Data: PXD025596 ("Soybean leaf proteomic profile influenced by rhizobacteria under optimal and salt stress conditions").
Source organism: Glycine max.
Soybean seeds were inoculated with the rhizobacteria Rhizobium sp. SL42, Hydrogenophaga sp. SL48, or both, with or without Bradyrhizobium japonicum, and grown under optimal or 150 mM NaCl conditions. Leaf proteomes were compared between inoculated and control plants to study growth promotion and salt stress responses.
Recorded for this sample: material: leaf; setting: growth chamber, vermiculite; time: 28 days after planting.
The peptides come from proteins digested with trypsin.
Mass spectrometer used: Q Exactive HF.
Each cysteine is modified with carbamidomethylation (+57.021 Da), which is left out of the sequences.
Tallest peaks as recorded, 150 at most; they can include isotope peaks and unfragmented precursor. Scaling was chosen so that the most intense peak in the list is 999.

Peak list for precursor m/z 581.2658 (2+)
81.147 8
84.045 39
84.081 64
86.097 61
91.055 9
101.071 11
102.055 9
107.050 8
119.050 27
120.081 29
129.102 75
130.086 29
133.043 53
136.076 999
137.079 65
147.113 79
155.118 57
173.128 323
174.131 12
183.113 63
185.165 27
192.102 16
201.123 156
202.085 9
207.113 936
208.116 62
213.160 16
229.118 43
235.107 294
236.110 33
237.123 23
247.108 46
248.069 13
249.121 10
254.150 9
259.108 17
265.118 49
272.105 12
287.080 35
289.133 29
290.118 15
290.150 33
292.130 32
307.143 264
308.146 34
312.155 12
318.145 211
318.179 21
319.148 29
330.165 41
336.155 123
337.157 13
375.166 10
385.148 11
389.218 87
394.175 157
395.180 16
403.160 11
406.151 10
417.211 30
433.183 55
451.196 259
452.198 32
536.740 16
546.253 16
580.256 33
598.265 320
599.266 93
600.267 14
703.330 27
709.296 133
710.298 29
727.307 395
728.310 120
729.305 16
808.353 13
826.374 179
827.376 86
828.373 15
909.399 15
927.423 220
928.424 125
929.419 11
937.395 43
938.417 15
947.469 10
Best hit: AYTVEFGSCK
ID confidence: near certain, 99%
Modifications: only the fixed ones; Formula: C51H76N12O17S; Monoisotopic mass: 1160.5172 Da; Matched intensity: 91%; Observed mass: 1160.517 Da
Annotated peaks:
y1	147.113
y2	307.143
y3	394.175
y4	451.196
y5	598.265
y6	727.307
y7	826.374
y8	927.423
b2	235.107
b3	336.155
y1-H2O	129.102
y1-NH3	130.086
y2-H2O	289.133
y2-NH3	290.118
y4-H2O	433.183
y6-H2O	709.296
y9-H2O²⁺	536.740
b3-H2O	318.145
b4-H2O	417.211
b5-H2O	546.253
a2	207.113
internal TV-CO	173.128
internal TV-H2O	183.113
internal TV	201.123
internal VE	229.118
internal YT-CO	237.123
internal YT-H2O	247.108
internal SC	248.069
internal YT	265.118
internal FGS	292.130
internal TVE-H2O	312.155
internal TVE	330.165
imm E-H2O	84.045
imm K-NH3	84.081
imm E	102.055
imm F	120.081
imm C(cam)	133.043
imm Y	136.076
imm Y+i	137.079
internal TV-CO+i	174.131
a2+i	208.116
b2+i	236.110
y2+i	308.146
b3-H2O+i	319.148
b3+i	337.157
y3+i	395.180
y4+i	452.198
y5+i	599.266
y5+2i	600.267
y6-H2O+i	710.298
y6+i	728.310
y7+i	827.376
y7+2i	828.373
y8+i	928.424
y8+2i	929.419